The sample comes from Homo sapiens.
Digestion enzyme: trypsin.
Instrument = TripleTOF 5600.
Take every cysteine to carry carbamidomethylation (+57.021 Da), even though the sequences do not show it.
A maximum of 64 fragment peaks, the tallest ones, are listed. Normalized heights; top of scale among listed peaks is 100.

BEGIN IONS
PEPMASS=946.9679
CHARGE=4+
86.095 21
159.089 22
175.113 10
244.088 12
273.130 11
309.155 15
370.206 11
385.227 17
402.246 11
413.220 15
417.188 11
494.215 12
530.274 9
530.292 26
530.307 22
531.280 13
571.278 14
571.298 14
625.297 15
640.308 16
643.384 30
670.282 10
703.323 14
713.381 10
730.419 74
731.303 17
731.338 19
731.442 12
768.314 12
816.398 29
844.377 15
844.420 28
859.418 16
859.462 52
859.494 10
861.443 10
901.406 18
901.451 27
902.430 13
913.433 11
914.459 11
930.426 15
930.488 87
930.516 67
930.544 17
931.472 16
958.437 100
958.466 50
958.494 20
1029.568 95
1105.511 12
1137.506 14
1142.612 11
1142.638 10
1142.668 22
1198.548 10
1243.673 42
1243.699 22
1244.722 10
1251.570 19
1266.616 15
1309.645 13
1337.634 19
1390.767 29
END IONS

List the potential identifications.
* RQQSACIGGPPNACLDQLQNWFTIVAESLQQVR - 99%

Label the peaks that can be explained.
402.246  y3
530.307  y4
643.384  y5
730.419  y6
859.462  y7
930.488  y8
1029.568  y9
1142.638  y10
1243.699  y11
1390.767  y12
413.220  b3
571.298  b5
731.338  b6
844.420  b7
958.466  b9
1266.616  b12
1337.634  b13
713.381  y6-NH3
901.451  y15-NH3++
625.297  b12-NH3++
385.227  a3
1309.645  a13
309.155  internal-PPN
370.206  internal-QLQ
86.095  imm. L/I

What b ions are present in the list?
b3, b5, b6, b7, b9, b12 and b13.